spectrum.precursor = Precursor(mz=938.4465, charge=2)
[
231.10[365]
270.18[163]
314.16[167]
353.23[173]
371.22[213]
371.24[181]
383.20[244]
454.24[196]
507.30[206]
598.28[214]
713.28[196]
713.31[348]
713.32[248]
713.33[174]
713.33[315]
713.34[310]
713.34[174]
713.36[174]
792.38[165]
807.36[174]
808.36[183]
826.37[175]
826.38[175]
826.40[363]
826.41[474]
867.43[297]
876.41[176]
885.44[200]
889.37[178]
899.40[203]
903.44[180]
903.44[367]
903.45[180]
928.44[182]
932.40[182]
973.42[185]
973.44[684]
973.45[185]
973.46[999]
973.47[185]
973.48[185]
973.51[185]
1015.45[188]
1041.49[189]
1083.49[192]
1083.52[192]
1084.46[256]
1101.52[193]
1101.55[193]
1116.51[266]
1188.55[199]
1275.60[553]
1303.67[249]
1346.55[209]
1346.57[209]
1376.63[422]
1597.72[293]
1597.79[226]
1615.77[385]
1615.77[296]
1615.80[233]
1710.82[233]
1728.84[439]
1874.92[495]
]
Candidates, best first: {"VGLTETSSQPKNEEDIE": "99%"}
Matched intensity: 30%
Organism: Homo sapiens
Observed mass: 1874.878 Da
Order not fixed by the main ion series: V1-L3, K11-D15
Matched peaks: b3 (270.18) | b4-H2O (353.23) | b4 (371.22) | int. PKNEED (713.32) | b15²⁺ (808.36) | y7 (876.41) | b9-H2O (885.44) | b9 (903.44) | y8 (973.45) | y9-H2O (1083.49) | y9-NH3 (1084.46) | y9 (1101.52) | y10 (1188.55) | y11 (1275.60) | y12 (1376.63) | b15-H2O (1597.72) | b15 (1615.77) | b16-H2O (1710.82) | b16 (1728.84)

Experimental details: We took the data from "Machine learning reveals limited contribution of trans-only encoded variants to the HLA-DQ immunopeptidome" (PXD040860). Sample: Homo sapiens. Experimental condition: run type: fraction series; strain: IHW09031; material: HLA-homozygous B lymphoblastoid cells; medium: RPMI with 15% fetal bovine serum and sodium pyruvate; extract: HLA-DQ-bound peptides (SPVL3 antibody affinity eluate); fraction: RP-HPLC fraction 17. Data were acquired on peptides that had not been treated with a protease. The instrument was TripleTOF 5600.